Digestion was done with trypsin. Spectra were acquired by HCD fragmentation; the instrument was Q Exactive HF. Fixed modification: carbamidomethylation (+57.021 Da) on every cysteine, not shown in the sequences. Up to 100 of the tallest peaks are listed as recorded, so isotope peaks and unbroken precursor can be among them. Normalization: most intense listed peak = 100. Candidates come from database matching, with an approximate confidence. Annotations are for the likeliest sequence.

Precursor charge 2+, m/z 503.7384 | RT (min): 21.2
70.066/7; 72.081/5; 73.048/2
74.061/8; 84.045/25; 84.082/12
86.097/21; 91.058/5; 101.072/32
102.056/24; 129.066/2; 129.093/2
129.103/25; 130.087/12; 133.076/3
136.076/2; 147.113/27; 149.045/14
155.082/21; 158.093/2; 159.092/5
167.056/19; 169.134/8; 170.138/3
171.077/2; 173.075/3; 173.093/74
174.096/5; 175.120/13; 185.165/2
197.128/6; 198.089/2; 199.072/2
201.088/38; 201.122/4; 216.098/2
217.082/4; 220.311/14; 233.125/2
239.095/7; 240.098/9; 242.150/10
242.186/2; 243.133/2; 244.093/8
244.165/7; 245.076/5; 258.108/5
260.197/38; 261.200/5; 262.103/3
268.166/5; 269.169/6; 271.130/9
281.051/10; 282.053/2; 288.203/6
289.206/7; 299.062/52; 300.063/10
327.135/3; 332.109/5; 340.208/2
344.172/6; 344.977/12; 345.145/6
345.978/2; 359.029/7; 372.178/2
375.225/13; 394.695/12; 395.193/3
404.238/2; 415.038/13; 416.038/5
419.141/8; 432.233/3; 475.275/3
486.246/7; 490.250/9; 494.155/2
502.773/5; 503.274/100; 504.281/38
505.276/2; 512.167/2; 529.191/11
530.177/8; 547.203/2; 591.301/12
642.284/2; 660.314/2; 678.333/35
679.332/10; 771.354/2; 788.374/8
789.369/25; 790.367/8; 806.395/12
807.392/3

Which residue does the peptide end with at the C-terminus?
K = lysine.

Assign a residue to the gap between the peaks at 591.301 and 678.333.
Here the gap is 87.032, a match for serine (S) with its residue mass of 87.032.

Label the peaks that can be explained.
[(147.113, "y(1)+ +K"), (260.197, "y(2)+ +L"), (375.225, "y(3)+ +D"), (490.250, "y(4)+ +D"), (591.301, "y(5)+ +T"), (678.333, "y(6)+ +S"), (806.395, "y(7)+ +Q"), (201.088, "b(2)+ +AE"), (129.103, "y(1)-H2O+"), (130.087, "y(1)-NH3+"), (242.186, "y(2)-H2O+"), (788.374, "y(7)-H2O+"), (789.369, "y(7)-NH3+"), (394.695, "y(7)-H2O++"), (173.093, "a(2)+"), (332.109, "internal-TDD"), (419.141, "internal-STDD"), (74.061, "T immonium"), (84.045, "E-H2O immonium"), (84.082, "K-NH3 immonium"), (86.097, "L/I immonium"), (101.072, "Q immonium"), (102.056, "E immonium"), (174.096, "a(2)+ M+1"), (261.200, "y(2)+ M+1"), (395.193, "y(7)-H2O++ M+1"), (679.332, "y(6)+ M+1"), (790.367, "y(7)-NH3+ M+1"), (807.392, "y(7)+ M+1")]

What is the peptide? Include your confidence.
AEQSTDDLK
Estimated confidence: firm, 99%